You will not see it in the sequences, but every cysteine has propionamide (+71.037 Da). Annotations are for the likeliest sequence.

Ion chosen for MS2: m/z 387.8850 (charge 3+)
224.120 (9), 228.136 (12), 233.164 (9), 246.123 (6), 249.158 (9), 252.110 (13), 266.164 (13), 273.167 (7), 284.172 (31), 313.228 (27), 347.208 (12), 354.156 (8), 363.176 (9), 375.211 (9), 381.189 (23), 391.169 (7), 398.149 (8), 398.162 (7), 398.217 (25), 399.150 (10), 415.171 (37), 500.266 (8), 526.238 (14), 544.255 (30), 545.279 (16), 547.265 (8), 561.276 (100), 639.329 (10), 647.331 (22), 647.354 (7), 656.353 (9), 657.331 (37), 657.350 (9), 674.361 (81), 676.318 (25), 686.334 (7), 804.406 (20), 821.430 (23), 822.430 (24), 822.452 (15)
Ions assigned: 284.172 [y2 +HK] | 398.217 [y3 +N] | 561.276 [y4 +Y] | 674.361 [y5 +I] | 821.430 [y6 +F] | 228.136 [b3 +IGG] | 381.189 [y3-NH3] | 544.255 [y4-NH3] | 657.331 [y5-NH3] | 804.406 [y6-NH3] | 252.110 [int(NH)] | 415.171 [int(YNH)] | 822.430 [y6 isotope]
Best candidate: IGGLFIYNHK
ID confidence: 99%
Mods: none
Chemical formula: C56H84N14O13
Theoretical neutral mass: 1160.6342 Da
Cleavages seen: 6 of 9
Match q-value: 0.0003
Protein match: AP-2 complex subunit mu (AP2M1, Q96CW1)
Measured neutral mass: 1160.633 Da

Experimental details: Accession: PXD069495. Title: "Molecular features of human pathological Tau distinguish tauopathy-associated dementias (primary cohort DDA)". Sample species: Homo sapiens. Sample details: material: cerebral cortex; clinical group: chronic traumatic encephalopathy; extract: sarkosyl-insoluble fraction. The protease used was trypsin. The mass spectrometer was timsTOF Pro.